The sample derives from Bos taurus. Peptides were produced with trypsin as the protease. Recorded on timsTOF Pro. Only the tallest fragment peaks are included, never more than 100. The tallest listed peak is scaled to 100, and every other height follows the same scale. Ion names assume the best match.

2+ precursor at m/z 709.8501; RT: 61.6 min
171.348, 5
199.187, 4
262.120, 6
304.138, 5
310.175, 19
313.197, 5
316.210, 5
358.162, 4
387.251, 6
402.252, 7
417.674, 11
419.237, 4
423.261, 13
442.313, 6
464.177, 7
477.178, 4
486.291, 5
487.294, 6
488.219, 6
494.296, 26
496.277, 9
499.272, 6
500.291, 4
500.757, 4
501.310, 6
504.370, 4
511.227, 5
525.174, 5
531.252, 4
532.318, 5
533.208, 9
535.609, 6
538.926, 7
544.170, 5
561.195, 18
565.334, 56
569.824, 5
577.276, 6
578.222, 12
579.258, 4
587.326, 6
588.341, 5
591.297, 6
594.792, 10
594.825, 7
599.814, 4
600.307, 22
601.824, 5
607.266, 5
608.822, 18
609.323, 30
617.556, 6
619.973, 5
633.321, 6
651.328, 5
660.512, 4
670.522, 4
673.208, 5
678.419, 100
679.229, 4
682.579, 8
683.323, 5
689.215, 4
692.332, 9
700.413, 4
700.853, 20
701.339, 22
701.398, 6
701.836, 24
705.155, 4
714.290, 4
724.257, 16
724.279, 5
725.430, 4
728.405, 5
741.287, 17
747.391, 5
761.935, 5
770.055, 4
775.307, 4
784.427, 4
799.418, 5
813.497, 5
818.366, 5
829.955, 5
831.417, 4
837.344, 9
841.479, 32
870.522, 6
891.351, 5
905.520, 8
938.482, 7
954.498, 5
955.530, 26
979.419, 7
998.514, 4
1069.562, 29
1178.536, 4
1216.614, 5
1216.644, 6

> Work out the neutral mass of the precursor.
Take the m/z, subtract 1.00728, multiply what remains by 2, and you get 1417.686 Da.

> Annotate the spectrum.
y2 +YK	310.175
y3 +L	423.261
y4 +A	494.296
y5 +A	565.334
y6 +L	678.419
y7 +Y	841.479
y8 +N	955.530
y9 +N	1069.562
y10 +F	1216.644
y10(2+)	608.822
b4	464.177
b5 +N	578.222
b6 +Y	741.287
y8-NH3	938.482
y10-NH3(2+)	600.307
b5-NH3	561.195
b6-NH3	724.257
b7-NH3	837.344
b9-NH3	979.419
parent-H2O(2+)	700.853
parent-NH3(2+)	701.339
internal-FN	262.120
parent-NH3(2+) iso1	701.836

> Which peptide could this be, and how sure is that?
SDFNNYLAALYK, almost certain, 99%

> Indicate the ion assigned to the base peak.
The peak at m/z 678.419 is the ion y6, which here means the last 6 residues (LAALYK), charge 1+.

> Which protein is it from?
Phospholipid phosphatase 2 (PLPP2, Q2HJ61), residues 86 to 97.

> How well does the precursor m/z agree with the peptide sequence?
The expected m/z is 709.8512, making the error -1.5 ppm.